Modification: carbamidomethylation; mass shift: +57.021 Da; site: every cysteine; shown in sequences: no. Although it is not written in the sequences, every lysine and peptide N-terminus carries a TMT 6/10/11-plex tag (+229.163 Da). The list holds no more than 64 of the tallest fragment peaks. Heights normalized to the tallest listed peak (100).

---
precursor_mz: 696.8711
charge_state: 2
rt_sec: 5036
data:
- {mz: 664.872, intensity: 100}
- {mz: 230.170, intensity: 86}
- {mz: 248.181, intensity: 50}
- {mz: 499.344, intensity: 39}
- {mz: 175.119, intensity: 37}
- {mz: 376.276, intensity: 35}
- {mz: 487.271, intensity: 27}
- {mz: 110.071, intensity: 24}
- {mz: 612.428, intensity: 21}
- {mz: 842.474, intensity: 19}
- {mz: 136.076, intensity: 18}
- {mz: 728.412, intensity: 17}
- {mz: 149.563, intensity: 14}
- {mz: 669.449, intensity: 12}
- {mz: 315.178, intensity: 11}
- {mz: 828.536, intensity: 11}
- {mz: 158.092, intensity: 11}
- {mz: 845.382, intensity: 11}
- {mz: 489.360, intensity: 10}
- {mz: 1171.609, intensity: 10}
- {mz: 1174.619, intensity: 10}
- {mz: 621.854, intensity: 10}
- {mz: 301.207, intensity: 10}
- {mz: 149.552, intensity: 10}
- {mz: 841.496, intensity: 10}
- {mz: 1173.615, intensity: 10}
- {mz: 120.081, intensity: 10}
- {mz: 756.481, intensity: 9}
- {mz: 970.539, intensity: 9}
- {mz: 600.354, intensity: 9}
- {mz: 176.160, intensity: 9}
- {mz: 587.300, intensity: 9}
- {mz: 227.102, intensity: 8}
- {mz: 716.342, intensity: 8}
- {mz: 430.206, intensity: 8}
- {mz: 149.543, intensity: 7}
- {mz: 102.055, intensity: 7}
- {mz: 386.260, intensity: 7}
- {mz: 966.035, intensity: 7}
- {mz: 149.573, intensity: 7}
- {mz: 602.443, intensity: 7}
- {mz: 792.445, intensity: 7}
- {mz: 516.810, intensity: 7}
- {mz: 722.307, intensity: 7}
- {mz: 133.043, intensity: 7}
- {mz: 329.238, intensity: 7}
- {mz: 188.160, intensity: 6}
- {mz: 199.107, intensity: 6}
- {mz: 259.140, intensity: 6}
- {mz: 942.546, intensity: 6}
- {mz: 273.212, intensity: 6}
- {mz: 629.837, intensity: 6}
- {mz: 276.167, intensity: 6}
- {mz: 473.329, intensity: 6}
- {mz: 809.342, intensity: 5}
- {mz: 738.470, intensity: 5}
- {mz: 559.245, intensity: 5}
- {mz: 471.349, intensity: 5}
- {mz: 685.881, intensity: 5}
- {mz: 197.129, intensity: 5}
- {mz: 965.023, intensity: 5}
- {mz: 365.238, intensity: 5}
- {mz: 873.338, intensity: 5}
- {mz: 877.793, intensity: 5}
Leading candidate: AADLQLEM[Oxidation]TR
Match confidence: near certain
Alternative assignments: none
Chemical formula: C55[13C]4H102N15[15N]O20S; Theoretical neutral mass: 1391.7282 Da; Organism: Sus scrofa; Residues the ladder does not order: A2-D3
Peak annotations:
y1: 175.12
y2: 276.17
b1: 301.21
b3: 487.27
b4: 600.35
b5: 728.41
b6: 841.50
b7: 970.54
y1-NH3: 158.09
y2-NH3: 259.14
y7-CH4SO: 842.47
a1: 273.21
a7: 942.55
precursor-CH4SO++: 664.87
E immonium: 102.06
tag ion: 230.17
Likely interfering peptide: VGLIGSCTNSSYEDM[Oxidation]GR, 3+, precursor 697.66. Ions: b2 386.26, b3 499.34, b4 612.43, b5 669.45, b6 756.48, y7 873.34

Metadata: Biological source: Sus scrofa domesticus. The study asks how low cumulative doses of doxorubicin affect the myocardium of pigs with pre-existing left ventricular pressure overload from aortic banding. Sixteen pigs were split into control, doxorubicin, banding and banding plus doxorubicin groups, and the heart tissue was analysed by TMT10plex quantitative proteomics, with groups mixed within each multiplex run. Conditions of this sample: strain: Large White; material: myocardial tissue. Protease used: trypsin. The instrument was Orbitrap Fusion, and the fragmentation method was HCD.